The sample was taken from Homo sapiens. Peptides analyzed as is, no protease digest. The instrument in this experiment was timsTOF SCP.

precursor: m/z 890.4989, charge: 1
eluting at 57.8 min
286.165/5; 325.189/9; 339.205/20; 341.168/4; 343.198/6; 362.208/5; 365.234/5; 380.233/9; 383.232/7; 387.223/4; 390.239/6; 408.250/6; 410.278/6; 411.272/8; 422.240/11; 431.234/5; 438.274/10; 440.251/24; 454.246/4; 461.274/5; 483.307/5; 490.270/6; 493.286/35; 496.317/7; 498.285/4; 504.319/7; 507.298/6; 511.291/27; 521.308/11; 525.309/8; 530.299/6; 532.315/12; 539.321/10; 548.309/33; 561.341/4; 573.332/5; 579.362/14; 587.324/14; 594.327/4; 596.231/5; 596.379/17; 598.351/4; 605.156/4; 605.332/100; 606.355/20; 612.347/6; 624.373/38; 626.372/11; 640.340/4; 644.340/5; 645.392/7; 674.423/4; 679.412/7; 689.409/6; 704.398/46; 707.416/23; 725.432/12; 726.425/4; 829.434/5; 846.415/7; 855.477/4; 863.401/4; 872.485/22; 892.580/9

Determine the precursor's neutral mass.
889.492 Da, found by subtracting 1.00728 from the m/z and multiplying the difference by 1.

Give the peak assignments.
548.31: y5
605.33: y6
704.40: y7
343.20: b4
440.25: b5
511.29: b6
624.37: b7
362.21: y3-H2O
530.30: y5-H2O
587.32: y6-H2O
325.19: b4-H2O
422.24: b5-H2O
606.36: b7-H2O
707.42: b8-H2O
596.38: a7
872.49: prec-H2O
339.21: int(GPAL)
383.23: int(PALT)

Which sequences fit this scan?
- SVVGPALTF: 99%

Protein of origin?
Receptor-type tyrosine-protein phosphatase-like N (PTPRN, Q16849), residues 508 to 516.

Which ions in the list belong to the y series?
y5, y6 and y7.

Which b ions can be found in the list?
b4, b5, b6 and b7.

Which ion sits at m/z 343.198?
m/z 343.198 represents b4, namely the first 4 residues (SVVG), charge 1+.